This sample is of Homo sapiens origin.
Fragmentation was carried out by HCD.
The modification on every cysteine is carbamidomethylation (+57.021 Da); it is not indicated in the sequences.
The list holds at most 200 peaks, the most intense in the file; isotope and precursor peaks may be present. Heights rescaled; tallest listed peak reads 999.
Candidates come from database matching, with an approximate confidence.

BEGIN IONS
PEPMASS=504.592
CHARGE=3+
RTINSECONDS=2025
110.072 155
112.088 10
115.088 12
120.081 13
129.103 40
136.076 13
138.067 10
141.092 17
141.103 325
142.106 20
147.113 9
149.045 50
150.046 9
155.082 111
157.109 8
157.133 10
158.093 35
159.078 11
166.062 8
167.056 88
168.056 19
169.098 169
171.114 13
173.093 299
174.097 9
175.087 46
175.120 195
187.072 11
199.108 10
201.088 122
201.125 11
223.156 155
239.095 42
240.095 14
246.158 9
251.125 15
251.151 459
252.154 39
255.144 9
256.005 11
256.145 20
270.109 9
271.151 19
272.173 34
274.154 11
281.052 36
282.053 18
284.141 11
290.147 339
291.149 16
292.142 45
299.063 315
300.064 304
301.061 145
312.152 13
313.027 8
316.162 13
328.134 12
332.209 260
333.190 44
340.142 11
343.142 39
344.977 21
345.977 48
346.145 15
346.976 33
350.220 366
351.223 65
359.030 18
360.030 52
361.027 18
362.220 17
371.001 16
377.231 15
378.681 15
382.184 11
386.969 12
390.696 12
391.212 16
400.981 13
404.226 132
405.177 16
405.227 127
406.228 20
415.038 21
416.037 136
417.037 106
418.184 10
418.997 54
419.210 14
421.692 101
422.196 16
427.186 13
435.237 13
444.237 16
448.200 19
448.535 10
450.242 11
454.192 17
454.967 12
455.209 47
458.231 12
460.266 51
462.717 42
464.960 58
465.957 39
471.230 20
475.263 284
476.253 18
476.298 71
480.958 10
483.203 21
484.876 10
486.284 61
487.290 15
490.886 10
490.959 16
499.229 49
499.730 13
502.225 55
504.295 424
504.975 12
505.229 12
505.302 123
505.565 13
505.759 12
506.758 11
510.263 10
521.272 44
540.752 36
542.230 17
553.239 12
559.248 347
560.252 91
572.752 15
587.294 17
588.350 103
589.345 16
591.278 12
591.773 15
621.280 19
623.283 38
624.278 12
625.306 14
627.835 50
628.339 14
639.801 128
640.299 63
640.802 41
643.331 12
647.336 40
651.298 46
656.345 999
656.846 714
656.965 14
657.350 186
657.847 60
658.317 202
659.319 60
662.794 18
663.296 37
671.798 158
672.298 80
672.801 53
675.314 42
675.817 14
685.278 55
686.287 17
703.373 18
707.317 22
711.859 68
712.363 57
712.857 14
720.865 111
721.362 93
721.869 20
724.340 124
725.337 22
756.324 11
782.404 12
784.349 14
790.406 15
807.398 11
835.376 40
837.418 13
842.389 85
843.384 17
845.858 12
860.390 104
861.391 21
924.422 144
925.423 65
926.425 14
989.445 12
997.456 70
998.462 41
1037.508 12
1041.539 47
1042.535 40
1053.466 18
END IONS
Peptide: AEGGRPGPSDIAASAR - firm
Modifications: none
Monoisotopic mass: 1510.7488 Da
Intensity explained: 33%
From protein: Leucine-rich repeat and fibronectin type-III domain-containing protein 4 (LRFN4, Q6PJG9)
Measured neutral mass: 1510.754 Da
Order taken from the database: G4-R5, P6-G7
Assigned peaks: 656.345 -> y_14 2+ | 656.846 -> y_14 2+ 13C | 173.093 -> a_2 | 475.263 -> y_5 | 175.120 -> y_1 | 657.350 -> y_14 2+ 13C2 | 924.422 -> b_10 | 404.226 -> y_4 | 201.088 -> b_2 | 720.865 -> y_15 2+ | 588.350 -> y_6 | 721.362 -> y_15 2+ 13C | 711.859 -> y_15-H2O 2+ | 925.423 -> b_10 13C | 657.847 -> y_14 2+ 13C3 | 712.363 -> y_15-H2O 2+ 13C | 627.835 -> y_13 2+ | 1041.539 -> y_11 | 333.190 -> y_3 | 521.272 -> y_11 2+ | 462.717 -> b_10 2+ | 1042.535 -> y_11 13C | 647.336 -> y_14-H2O 2+ | 158.093 -> y_1-NH3 | 471.230 -> b_5 | 721.869 -> y_15 2+ 13C2 | 271.151 -> int. GGR | 703.373 -> y_7 | 454.192 -> int. PGPSD | 444.237 -> y_9 2+ | 790.406 -> y_8 | 240.095 -> b_3-H2O | 625.306 -> b_7 | 628.339 -> y_13 2+ 13C | 926.425 -> b_10 13C2 | 316.162 -> y_3-NH3 | 1037.508 -> b_11 | 112.088 -> immonium R-NH3 | 246.158 -> y_2 | 174.097 -> a_2 13C | 157.109 -> y_1-H2O